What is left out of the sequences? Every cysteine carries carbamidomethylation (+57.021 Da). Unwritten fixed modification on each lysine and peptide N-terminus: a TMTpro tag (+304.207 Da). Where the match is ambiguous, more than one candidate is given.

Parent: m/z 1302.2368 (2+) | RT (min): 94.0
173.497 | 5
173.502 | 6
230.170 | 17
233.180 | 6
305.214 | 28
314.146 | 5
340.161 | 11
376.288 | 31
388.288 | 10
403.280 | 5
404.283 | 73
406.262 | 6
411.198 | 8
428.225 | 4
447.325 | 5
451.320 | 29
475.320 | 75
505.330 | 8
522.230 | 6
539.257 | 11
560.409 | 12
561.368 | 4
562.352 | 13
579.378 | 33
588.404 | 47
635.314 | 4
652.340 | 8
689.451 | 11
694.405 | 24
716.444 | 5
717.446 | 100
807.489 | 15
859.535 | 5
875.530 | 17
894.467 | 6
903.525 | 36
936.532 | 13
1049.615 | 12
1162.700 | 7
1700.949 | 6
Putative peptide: VAIEWPGANAQLLEIDQK (prob. 0.99)
PTMs: only the fixed ones | Chemical formula: C106[13C]14H193N25[15N]4O34 | Calculated mass: 2602.4616 Da | Mass error: -1.0 ppm | Share of listed intensity explained: 86% | Backbone bonds with an ion: 12 of 17 | Taxon: Rattus norvegicus
Fragment annotation: b4 717.446, b2 475.320, b1 404.283, b3 588.404, b5 903.525, y2 579.378, a1 376.288, y1 451.320, tag ion 305.214, y3 694.405, a5 875.530, y4 807.489, y5 936.532, y2-NH3 562.352, a3 560.409, y6 1049.615, internal PGANAQ 539.257, a4 689.451, internal PGAN 340.161, internal PGANA 411.198, y7 1162.700, y13 1700.949, a2 447.325, internal NAQ 314.146, y2-H2O 561.368

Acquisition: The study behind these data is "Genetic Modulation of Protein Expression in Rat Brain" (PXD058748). Sample from Rattus norvegicus. Conditions of this sample: material: whole brain. Enzyme: trypsin. The measurements used Orbitrap Fusion as the mass spectrometer and HCD for fragmentation.